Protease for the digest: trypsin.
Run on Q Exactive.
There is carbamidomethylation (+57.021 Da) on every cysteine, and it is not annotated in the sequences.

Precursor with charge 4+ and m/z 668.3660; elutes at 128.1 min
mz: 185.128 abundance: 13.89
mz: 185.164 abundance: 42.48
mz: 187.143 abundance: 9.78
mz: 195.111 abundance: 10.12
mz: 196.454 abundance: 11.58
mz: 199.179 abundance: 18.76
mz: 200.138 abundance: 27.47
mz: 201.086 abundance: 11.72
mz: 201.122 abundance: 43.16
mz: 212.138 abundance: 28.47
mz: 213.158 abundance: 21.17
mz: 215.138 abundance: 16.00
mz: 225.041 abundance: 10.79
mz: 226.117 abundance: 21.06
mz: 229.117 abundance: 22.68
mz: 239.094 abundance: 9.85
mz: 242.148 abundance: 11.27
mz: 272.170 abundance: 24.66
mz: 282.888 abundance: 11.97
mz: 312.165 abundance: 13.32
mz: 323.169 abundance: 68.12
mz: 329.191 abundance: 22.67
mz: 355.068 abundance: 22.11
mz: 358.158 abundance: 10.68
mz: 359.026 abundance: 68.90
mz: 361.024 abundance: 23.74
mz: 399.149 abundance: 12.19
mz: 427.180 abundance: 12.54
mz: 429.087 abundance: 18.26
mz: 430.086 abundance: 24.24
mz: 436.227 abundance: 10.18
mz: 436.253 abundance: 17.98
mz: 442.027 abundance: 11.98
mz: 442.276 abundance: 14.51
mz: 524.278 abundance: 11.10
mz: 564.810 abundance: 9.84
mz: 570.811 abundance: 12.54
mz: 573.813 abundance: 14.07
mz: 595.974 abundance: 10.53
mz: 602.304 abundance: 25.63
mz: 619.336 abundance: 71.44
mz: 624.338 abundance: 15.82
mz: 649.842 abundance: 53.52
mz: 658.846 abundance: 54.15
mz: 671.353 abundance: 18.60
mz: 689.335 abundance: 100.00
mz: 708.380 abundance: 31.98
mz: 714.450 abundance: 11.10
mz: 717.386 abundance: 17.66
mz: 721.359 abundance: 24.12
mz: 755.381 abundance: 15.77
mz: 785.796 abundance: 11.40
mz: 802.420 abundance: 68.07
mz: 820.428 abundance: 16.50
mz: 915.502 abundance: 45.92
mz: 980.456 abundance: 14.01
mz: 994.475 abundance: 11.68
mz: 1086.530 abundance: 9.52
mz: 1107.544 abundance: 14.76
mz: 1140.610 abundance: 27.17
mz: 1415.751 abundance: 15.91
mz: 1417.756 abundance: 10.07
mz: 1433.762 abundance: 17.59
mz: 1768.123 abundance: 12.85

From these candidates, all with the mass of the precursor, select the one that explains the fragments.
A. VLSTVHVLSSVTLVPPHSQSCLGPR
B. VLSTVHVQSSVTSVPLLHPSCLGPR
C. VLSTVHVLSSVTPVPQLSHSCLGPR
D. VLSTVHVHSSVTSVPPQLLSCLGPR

Choice D, VLSTVHVHSSVTSVPPQLLSCLGPR.

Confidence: 0.99
Assignments:
| m/z | ion |
|---|---|
| 272.17 | y2 |
| 329.19 | y3 |
| 442.28 | y4 |
| 602.30 | y5 |
| 689.34 | y6 |
| 802.42 | y7 |
| 915.50 | y8 |
| 1140.61 | y10 |
| 570.81 | y10++ |
| 619.34 | y11++ |
| 213.16 | b2 |
| 524.28 | b10++ |
| 573.81 | b11++ |
| 624.34 | b12++ |
| 1433.76 | b14 |
| 717.39 | b14++ |
| 312.17 | y3-NH3 |
| 564.81 | b11-H2O++ |
| 658.85 | b13-H2O++ |
| 1415.75 | b14-H2O |
| 708.38 | b14-H2O++ |
| 185.16 | a2 |
| 195.11 | int(PP) |
| 201.12 | int(LS) |
| 226.12 | int(PQ) |
| 242.15 | int(QL) |
| 323.17 | int(PPQ) |
| 436.25 | int(PPQL) |